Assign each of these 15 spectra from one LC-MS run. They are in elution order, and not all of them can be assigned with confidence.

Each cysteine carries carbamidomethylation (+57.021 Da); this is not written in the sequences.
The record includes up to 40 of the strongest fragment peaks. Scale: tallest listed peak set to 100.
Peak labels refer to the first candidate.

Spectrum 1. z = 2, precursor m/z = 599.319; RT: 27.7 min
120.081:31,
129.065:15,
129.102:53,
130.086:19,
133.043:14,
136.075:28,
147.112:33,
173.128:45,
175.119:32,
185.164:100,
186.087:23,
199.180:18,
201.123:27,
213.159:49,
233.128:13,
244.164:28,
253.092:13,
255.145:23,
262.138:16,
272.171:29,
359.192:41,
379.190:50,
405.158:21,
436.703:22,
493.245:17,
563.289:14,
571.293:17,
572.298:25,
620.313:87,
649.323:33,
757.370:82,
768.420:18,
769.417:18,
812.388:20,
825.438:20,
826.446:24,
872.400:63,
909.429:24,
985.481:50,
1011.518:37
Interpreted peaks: y1 +R 175.119, y2 +P 272.171, y4 +YQ 563.289, y5 +G 620.313, y6 +H 757.370, y6(2+) 379.190, y7 +N(+0.98) 872.400, y7(2+) 436.703, y8 +I 985.481, y8(2+) 493.245, b2 +VI 213.159, y2-17 255.145, a2 185.164, internal N(+0.98)H 253.092, imm(Y) 136.075
Proposed sequence: VIIN(+0.98)HGYQPR
ID confidence: 99%
Molecular formula: C54H84N16O15
Calculated monoisotopic mass: 1196.6302 Da
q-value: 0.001

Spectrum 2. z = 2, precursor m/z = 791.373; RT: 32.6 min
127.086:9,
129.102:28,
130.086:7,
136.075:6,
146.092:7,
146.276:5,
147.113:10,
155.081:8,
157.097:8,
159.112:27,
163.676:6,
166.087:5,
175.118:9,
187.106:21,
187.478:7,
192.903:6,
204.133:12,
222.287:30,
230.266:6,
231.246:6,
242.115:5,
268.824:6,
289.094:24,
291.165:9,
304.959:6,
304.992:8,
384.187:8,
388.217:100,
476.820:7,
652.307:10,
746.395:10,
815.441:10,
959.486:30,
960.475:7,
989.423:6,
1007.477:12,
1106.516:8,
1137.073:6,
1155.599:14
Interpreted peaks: y1 +K 147.113, y2 +G 204.133, y3 +S 291.165, y4 +P 388.217, y8 746.395, y10 +CT 1007.477, b2 +SV 187.106, y1-18 129.102, y1-17 130.086, a2 159.112, internal PSG 242.115, internal QC 289.094
Proposed sequence: SVQCVCTSSALPSGK via the M+1 peak
ID confidence: 99%
Molecular formula: C63H109N19O24S2
Calculated monoisotopic mass: 1579.7334 Da
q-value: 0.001

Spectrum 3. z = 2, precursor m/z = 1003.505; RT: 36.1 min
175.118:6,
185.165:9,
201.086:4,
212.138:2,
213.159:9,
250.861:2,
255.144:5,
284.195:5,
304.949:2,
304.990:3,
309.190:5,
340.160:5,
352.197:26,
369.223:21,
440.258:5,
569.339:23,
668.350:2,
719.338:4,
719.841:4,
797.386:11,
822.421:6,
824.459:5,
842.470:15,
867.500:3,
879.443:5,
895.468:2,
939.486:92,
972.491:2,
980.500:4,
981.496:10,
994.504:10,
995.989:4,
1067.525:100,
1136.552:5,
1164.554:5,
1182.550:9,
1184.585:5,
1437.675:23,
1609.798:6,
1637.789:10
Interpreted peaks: y1 +R 175.118, y3 +PP 369.223, y4 +A 440.258, y6 +PM 668.350, y8 +PG 822.421, y9 +G 879.443, y10 +T 980.500, y11 +S 1067.525, y12 +N(+0.98) 1182.550, y15 +PGT 1437.675, y15(2+) 719.338, y16(2+) +R 797.386, b2 +IV 213.159, b3 +A 284.195, b5 +ER 569.339, b8 +PGT 824.459, b9 +N(+0.98) 939.486, b12 +STG 1184.585, b17 1637.789, y2-17 255.144, y3-17 352.197, a2 185.165, a17 1609.798, p-18(2+) 994.504, internal AE 201.086, y15(2+) iso1 719.841
Proposed sequence: IVAERPGTN(+0.98)STGPGPMAPPR
ID confidence: 99%
Molecular formula: C85H140N26O28S
Calculated monoisotopic mass: 2005.0051 Da
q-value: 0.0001

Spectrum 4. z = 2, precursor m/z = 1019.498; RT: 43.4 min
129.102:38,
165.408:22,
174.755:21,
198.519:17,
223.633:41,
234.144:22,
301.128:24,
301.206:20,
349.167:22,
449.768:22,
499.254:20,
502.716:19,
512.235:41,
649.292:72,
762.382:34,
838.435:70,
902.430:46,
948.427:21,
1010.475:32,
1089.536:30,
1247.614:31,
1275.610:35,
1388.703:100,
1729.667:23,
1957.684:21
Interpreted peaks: y2 +SK 234.144, y3 +D 349.167, y4 +Y 512.235, y5 +H 649.292, y6 +L 762.382, b8 838.435, b10 +NH 1089.536, b11 +W 1275.610, b12 +L 1388.703, b15(2+) +HYD 902.430, y1-18 129.102, p-17(2+) 1010.475, internal HY 301.128
Proposed sequence: ILAGDRPDNHWLHYDSK via the M+1 peak
ID confidence: 90%
Molecular formula: C91H133N27O27
Calculated monoisotopic mass: 2035.9864 Da
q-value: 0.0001

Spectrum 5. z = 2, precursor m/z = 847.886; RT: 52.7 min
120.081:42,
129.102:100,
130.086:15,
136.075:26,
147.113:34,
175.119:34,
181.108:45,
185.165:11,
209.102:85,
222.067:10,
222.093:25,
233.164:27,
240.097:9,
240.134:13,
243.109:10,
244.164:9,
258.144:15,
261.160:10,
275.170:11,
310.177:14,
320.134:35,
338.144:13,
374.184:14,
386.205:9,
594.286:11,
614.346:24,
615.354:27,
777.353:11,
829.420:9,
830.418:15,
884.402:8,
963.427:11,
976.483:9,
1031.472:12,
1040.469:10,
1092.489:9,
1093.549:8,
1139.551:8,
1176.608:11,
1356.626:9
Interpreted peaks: y1 +K 147.113, y2 +Q 275.170, y11 1356.626, b2 +HA 209.102, b3 +E 338.144, b8 884.402, b9 +F 1031.472, y1-18 129.102, y1-17 130.086, y2-17 258.144, y3-17 386.205, b3-18 320.134, a2 181.108, imm(F) 120.081
Proposed sequence: HAETLSNMFMEQQK via the M+1 peak
ID confidence: 90%
Molecular formula: C71H112N20O24S2
Calculated monoisotopic mass: 1692.7600 Da
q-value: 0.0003

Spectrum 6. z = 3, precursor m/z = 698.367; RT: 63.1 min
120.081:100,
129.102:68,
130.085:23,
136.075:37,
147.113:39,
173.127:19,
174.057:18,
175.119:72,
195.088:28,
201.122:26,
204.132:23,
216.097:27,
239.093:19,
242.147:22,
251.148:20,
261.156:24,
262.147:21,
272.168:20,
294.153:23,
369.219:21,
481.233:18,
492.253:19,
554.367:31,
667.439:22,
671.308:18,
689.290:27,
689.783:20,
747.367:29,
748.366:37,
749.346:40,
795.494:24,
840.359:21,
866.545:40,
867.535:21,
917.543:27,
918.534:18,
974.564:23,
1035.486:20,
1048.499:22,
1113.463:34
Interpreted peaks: y1 +K 147.113, y2 +G 204.132, y4 +NY 481.233, y7 +EET 840.359, y10 +GSE 1113.463, b5 554.367, b6 +L 667.439, b7 +Q 795.494, b8 +A 866.545, y1-18 129.102, y1-17 130.085, internal ALG 242.147, imm(Y) 136.075
Proposed sequence: KLQLALQALGSEEETNYGK via the M+1 peak
ID confidence: 99%
Molecular formula: C91H150N24O32
Calculated monoisotopic mass: 2091.0848 Da
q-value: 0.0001

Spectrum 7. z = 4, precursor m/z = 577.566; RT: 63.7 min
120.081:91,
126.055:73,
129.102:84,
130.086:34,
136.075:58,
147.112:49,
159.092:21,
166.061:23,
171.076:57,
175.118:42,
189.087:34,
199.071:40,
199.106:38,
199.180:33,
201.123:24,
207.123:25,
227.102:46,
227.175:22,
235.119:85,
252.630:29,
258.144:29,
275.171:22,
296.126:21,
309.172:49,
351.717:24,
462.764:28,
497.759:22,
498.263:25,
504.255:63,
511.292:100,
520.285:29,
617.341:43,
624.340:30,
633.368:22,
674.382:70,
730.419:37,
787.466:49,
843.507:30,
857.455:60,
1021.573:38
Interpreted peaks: y1 +K 147.112, y2 +Q 275.171, y6 674.382, y7 +I 787.466, y8(2+) +H 462.764, y9 +P 1021.573, y9(2+) 511.292, y11(2+) +PE 624.340, y1-18 129.102, y1-17 130.086, y2-17 258.144, b2-18 199.071, b3-18 296.126, a2 189.087, internal PPTAH 504.255, internal PTAHL 520.285, internal PPTAHL 617.341, internal PTAHLI 633.368
Proposed sequence: ESPPTAHLILPEPHISLAQQK via the M+1 peak
ID confidence: 90%
Molecular formula: C104H168N28O31
Calculated monoisotopic mass: 2305.2430 Da
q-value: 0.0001

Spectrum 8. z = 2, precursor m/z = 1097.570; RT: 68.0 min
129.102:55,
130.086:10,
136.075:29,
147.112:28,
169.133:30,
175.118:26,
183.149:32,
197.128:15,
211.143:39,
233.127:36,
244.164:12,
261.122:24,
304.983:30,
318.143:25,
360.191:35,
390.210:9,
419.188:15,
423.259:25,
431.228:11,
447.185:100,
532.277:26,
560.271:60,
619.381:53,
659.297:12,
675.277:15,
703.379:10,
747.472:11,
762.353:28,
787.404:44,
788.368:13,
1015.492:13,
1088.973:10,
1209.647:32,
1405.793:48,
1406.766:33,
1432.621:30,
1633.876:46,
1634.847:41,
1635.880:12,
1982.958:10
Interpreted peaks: y1 +K 147.112, y3 +YI 423.259, y5 +PV 619.381, y6 +K 747.472, y10 1209.647, y12(2+) +PV 703.379, y14 +PM 1633.876, y17 +YGE 1982.958, b2 +IP 211.143, b4 +YG 431.228, b5 +E 560.271, b7 +PM 788.368, y1-18 129.102, y1-17 130.086, b18-17(2+) 1015.492, a2 183.149, a5 532.277, internal PV-28 169.133, internal PV 197.128, internal PY-28 233.127, internal PY 261.122, internal PYG 318.143, internal PVY 360.191, internal PYGE 447.185, internal PVGFEE 659.297, internal PYGEPM 675.277, imm(Y) 136.075
Proposed sequence: IPYGEPMPVGFEEKPVYIK via the M+1 peak
ID confidence: 99%
Molecular formula: C105H157N21O28S
Calculated monoisotopic mass: 2192.1228 Da
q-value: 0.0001

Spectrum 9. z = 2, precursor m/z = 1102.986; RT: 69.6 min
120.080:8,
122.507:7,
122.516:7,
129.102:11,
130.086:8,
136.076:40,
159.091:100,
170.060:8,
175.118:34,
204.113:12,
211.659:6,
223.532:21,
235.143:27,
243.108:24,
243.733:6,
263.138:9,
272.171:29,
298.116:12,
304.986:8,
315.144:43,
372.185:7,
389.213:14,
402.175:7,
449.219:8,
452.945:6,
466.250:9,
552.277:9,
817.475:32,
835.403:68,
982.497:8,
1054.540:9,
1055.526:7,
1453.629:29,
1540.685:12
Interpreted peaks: y3 +NQK 389.213, y4 +Y 552.277, y6 +PW 835.403, y11 1453.629, y12 +S 1540.685, b2 +YV 263.138, b3 +W 449.219, y1-18 129.102, y1-17 130.086, y3-17 372.185, a2 235.143, internal NQ 243.108, internal WQ 315.144, internal WQS 402.175, imm(Y) 136.076, imm(W) 159.091
Proposed sequence: YVWQSSPYNDEPWYNQK via the M+1 peak
ID confidence: 90%
Molecular formula: C103H134N24O31
Calculated monoisotopic mass: 2202.9647 Da
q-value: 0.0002

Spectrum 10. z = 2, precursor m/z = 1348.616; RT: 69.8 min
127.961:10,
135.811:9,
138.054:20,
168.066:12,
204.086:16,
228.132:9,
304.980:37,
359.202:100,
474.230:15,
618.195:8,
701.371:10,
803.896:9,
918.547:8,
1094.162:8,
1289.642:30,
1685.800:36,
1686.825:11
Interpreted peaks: y3 +PSR 359.202, y4 +D 474.230, y6 +NI 701.371, y11 1289.642, y15 1685.800, b3 +GAV 228.132
Proposed sequence: GAVFEGCGMTPNANPSQIYNIDPSR via the M+1 peak
ID confidence: 90%
Molecular formula: C114H175N33O39S2
Calculated monoisotopic mass: 2694.2166 Da
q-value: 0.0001

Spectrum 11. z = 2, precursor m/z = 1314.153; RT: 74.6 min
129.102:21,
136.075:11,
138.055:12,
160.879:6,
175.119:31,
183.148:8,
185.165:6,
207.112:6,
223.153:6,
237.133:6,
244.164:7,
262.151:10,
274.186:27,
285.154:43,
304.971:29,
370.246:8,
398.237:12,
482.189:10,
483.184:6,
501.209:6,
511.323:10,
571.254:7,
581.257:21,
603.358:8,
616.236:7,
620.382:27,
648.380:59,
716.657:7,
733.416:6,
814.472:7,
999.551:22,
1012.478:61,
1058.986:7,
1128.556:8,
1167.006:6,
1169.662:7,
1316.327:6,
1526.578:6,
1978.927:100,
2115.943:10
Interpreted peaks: y1 +R 175.119, y2 +V 274.186, y8 814.472, y10 +GQ 999.551, y12 +AV 1169.662, y18 1978.927, b3 +VGQ 285.154, b4 +I 398.237, b5 +L 511.323, b6 +H 648.380, a2 129.102, a4 370.246, a6 620.382, imm(Y) 136.075
Proposed sequence: VGQILHPEECMYAVGQGALAVEVR via the M+1 peak
ID confidence: 90%
Molecular formula: C114H184N32O35S2
Calculated monoisotopic mass: 2625.3043 Da
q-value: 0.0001

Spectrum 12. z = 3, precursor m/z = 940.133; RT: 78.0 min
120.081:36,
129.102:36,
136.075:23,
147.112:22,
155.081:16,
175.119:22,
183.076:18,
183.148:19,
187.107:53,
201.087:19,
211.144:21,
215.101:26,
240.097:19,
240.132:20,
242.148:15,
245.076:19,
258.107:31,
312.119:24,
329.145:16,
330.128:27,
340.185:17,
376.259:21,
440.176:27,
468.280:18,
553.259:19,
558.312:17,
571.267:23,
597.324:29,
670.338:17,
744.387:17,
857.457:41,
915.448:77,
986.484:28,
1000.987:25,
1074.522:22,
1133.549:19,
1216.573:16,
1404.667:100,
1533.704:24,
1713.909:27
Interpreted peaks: y1 +R 175.119, y4 +HVF 558.312, y7 +PME 915.448, y8 +A 986.484, y9 +F 1133.549, y12 +PSS 1404.667, y13 +E 1533.704, y17(2+) 1000.987, y18(2+) +F 1074.522, b2 +EA 201.087, b3 +E 330.128, b5 +QL 571.267, b6 +V 670.338, b2-18 183.076, b3-18 312.119, b4-18 440.176, b5-18 553.259, internal PL-28 183.148, internal PL 211.144, internal EQ-18 240.097, internal QL 242.148, internal EQ 258.107, internal AEQ 329.145, internal PLE 340.185, internal PLEK 468.280, internal PLEKE 597.324, imm(F) 120.081
Proposed sequence: EAEQLVFPLEKEPSSFAPMEHVFR via the M+1 peak
ID confidence: 99%
Molecular formula: C129H193N31O38S
Calculated monoisotopic mass: 2816.3844 Da
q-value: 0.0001

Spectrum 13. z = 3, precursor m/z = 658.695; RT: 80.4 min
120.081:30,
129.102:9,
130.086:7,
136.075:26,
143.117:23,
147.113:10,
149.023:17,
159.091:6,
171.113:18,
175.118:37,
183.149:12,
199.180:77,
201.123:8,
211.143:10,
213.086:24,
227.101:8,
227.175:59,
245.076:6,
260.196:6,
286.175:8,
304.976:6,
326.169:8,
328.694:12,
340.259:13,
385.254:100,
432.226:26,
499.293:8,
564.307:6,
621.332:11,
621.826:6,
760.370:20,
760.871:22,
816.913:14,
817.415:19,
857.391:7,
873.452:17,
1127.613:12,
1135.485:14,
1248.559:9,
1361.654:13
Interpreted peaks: y1 +R 175.118, y3 +PL 385.254, y5(2+) +RD 328.694, y8(2+) +ILD 499.293, y10(2+) +ED 621.332, y12(2+) +YD 760.370, y13(2+) +L 816.913, y14(2+) +L 873.452, b2 +LL 227.175, b3 +L 340.259, a2 199.180, internal PL-28 183.149, internal PL 211.143, internal DP 213.086, internal DE 245.076, internal DPL 326.169, imm(Y) 136.075, y12(2+) iso1 760.871, y13(2+) iso1 817.415
Proposed sequence: LLLLYDEDILDRDPLR via the M+2 peak
ID confidence: 99%
Molecular formula: C89H146N22O28
Calculated monoisotopic mass: 1971.0677 Da
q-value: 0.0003

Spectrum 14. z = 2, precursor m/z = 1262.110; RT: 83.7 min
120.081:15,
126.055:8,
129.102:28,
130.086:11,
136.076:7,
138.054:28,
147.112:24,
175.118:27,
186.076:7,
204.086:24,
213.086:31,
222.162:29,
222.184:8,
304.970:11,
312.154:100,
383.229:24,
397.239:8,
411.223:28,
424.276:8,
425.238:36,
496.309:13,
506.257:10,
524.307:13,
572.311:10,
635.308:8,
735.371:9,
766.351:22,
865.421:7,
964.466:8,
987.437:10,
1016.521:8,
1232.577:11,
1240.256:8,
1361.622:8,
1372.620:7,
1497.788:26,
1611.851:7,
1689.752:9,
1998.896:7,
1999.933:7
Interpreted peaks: y1 +K 147.112, y4 +DML 506.257, y5 +E 635.308, y6 +M 766.351, y7 +V 865.421, y8 +V 964.466, y10 +HM 1232.577, y16 1998.896, b3 +VPD 312.154, b4 +V 411.223, b5 +L 524.307, y1-18 129.102, y1-17 130.086, b17-17 1999.933, a4 383.229, a5 496.309, internal PD 213.086, internal PDVL 425.238, internal PDVLFY 735.371, imm(F) 120.081, imm(Y) 136.076
Proposed sequence: VPDVLFYDNVQHMVVMEDMLK via the M+1 peak
ID confidence: 90%
Next best: VPDVLFYDNVQ(+0.98)HMVVMEDMLK - 10%
Either deamidation, or the instrument picked a heavier isotope.
Molecular formula: C113H176N26O33S3
Calculated monoisotopic mass: 2521.2055 Da
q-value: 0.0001

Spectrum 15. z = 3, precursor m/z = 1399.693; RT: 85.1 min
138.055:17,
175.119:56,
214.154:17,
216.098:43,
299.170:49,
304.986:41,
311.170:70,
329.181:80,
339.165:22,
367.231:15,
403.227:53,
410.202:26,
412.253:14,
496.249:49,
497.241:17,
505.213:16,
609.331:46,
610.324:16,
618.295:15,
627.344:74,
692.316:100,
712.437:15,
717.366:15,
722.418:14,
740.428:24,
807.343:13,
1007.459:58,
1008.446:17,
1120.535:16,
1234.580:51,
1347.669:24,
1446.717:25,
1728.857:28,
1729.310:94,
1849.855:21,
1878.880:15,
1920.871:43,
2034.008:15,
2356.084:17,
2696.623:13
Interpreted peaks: y1 +R 175.119, y3 +VE 403.227, y6 +SSD 692.316, y7 +D 807.343, y9 +SL 1007.459, y10 +L 1120.535, y11 +N 1234.580, y12 +L 1347.669, y13 +V 1446.717, y16 +CQD 1849.855, y17 +A 1920.871, b3 +LSQ 329.181, b7 627.344, b8 +L 740.428, b3-18 311.170, b7-18 609.331, b7-17 610.324, b8-18 722.418, a8 712.437, internal SQ 216.098, internal QLG 299.170, internal PMFE 505.213, internal PMFEL 618.295, internal PMFELV 717.366
Proposed sequence: LSQLGGALPMFELVEQQPSHLACQDVLNLSLDSSDVER via the M+1 peak
ID confidence: 65%
Next best: LSQLGGALPMFELVEQ(+0.98)QPSHLACQDVLNLSLDSSDVER - 15%; LSQLGGALPMFELVEQQ(+0.98)PSHLACQDVLNLSLDSSDVER - 10%
Either deamidation, or the instrument picked a heavier isotope.

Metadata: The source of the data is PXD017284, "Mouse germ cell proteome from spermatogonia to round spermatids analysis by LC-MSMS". The sample material stems from Mus musculus. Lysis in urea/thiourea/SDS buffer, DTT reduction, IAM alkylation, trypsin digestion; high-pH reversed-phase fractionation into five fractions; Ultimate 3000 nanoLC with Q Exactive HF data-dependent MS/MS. Conditions of this sample: material: male germ cells; fraction: fraction 3. Proteins were subjected to digestion with trypsin. The spectra come from Q Exactive HF, and fragmentation was by HCD.